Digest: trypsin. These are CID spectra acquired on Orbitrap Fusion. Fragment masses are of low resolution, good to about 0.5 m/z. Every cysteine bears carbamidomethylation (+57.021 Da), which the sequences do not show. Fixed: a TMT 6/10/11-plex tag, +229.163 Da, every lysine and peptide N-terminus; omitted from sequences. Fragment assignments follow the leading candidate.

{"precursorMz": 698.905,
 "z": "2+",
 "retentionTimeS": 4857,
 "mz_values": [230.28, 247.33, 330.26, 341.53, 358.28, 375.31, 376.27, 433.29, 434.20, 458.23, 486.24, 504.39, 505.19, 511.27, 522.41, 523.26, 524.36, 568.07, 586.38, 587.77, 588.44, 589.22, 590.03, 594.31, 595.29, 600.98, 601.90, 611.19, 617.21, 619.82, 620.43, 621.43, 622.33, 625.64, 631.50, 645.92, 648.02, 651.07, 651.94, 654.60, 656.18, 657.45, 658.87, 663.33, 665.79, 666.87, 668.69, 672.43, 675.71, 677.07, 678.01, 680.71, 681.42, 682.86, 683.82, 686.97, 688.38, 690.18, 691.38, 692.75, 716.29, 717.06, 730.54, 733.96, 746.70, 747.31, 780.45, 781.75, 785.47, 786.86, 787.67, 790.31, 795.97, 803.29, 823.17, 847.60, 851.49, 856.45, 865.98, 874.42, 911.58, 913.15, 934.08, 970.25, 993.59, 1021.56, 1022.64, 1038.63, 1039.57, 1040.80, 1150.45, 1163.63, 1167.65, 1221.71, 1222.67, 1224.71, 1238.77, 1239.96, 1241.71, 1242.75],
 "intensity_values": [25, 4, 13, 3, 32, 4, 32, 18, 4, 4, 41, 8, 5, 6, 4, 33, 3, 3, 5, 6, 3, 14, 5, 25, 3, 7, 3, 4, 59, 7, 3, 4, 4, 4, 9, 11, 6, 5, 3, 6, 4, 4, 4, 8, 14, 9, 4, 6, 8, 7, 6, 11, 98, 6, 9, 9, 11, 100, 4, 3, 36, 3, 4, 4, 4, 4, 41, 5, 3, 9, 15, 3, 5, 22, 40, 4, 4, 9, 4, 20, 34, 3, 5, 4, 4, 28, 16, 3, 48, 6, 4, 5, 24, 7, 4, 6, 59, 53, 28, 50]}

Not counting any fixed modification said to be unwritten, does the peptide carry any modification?
None.

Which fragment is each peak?
y1 +K 376.27
y2 +F 523.26
y3 +A 594.31
y4 +S 681.42
y5 +V 780.45
y6 +M 911.58
y7 +Q 1039.57
b2 +QQ 486.24
b3 +M 617.21
b4 +V 716.29
b5 +S 803.29
b6 +A 874.42
y4-18 663.33
b5-18 785.47
b6-18 856.45
a1 330.26
a2 458.23
a3 589.22
a4 688.38
b1 or y1-18 358.28
b7 or y7-18 1021.56
p-18(2+) 690.18
y2 M+1 524.36
y3 M+1 595.29

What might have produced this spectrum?
QQMVSAFK
Match probability: 0.99